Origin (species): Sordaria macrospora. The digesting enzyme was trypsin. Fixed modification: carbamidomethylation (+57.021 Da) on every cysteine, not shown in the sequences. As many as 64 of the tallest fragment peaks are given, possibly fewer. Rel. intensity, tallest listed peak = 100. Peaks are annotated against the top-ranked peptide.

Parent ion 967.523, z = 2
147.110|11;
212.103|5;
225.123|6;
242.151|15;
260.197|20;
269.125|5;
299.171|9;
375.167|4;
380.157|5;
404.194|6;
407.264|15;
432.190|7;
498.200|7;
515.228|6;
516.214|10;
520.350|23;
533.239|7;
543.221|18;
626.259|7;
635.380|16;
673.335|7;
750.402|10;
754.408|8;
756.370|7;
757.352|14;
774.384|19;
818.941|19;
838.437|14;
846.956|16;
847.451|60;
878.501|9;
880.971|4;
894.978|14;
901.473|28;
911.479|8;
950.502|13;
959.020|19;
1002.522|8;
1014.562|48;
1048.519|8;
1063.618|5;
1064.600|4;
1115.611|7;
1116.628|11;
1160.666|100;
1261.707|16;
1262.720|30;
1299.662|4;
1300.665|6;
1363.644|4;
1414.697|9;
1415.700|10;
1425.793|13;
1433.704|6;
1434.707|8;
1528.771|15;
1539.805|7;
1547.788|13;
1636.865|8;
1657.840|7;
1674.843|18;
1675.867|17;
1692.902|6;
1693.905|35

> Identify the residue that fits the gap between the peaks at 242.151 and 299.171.
It works out to 57.020, which fits glycine (G) (residue mass 57.021).

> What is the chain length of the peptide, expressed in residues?
It has 17 residues.

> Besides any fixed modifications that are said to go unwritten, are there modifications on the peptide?
No, none.

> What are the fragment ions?
147.110: y1+ +K; 260.197: y2+ +I; 407.264: y3+ +F; 520.350: y4+ +L; 635.380: y5+ +D; 750.402: y6+ +D; 878.501: y7+ +K; 1063.618: y9+ +GK; 1160.666: y10+ +P; 1261.707: y11+ +T; 1692.902: y15+; 846.956: y15++; 242.151: b2+ +IQ; 299.171: b3+ +G; 673.335: b6+ +PNY; 774.384: b7+ +T; 1299.662: b12+; 1414.697: b13+ +D; 1674.843: b15+ +LF; 1675.867: y15-NH3+; 838.437: y15-NH3++; 225.123: b2-NH3+; 756.370: b7-H2O+; 757.352: b7-NH3+; 1657.840: b15-NH3+; 959.020: prec-NH3++; 212.103: PN internal; 269.125: GPN internal; 375.167: PNY internal; 432.190: GPNY internal; 1300.665: b12+ iso1; 1415.700: b13+ iso1

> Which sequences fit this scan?
IQGPNYTPGKKDDLFIK
Estimated confidence: 0.99

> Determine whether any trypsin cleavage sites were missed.
The chain stayed uncut after K10 and K11, which makes 2.

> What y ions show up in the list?
y1, y2, y3, y4, y5, y6, y7, y9, y10, y11 and y15.